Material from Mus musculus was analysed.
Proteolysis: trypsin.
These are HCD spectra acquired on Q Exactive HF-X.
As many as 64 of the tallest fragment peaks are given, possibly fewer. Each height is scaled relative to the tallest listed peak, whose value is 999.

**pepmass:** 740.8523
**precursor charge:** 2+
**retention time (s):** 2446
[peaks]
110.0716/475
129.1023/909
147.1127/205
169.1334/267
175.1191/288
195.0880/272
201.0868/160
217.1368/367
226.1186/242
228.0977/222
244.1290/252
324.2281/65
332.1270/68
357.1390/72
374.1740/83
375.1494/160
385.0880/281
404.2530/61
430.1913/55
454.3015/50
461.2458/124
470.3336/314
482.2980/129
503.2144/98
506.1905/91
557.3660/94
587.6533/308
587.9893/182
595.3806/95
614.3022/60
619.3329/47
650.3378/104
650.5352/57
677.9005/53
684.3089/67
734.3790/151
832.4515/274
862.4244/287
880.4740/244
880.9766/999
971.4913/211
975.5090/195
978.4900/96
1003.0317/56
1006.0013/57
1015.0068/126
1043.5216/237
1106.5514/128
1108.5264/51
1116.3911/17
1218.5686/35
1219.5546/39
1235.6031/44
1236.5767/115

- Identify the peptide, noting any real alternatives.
  SSAEMIENTNSLGK, 0.99

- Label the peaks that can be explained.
  147.1127 (y1) | 404.2530 (y4) | 619.3329 (y6) | 862.4244 (y8) | 975.5090 (y9) | 1106.5514 (y10) | 1235.6031 (y11) | 375.1494 (b4) | 506.1905 (b5) | 129.1023 (y1-H2O) | 1218.5686 (y11-NH3) | 228.0977 (b3-H2O) | 357.1390 (b4-H2O)

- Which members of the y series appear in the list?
  y1, y4, y6, y8, y9, y10 and y11.

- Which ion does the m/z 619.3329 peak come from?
  What appears at m/z 619.3329 is y6, namely the last 6 residues (TNSLGK), charge 1+.

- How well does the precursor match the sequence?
  Calculated m/z: 740.8510; error: +1.7 ppm.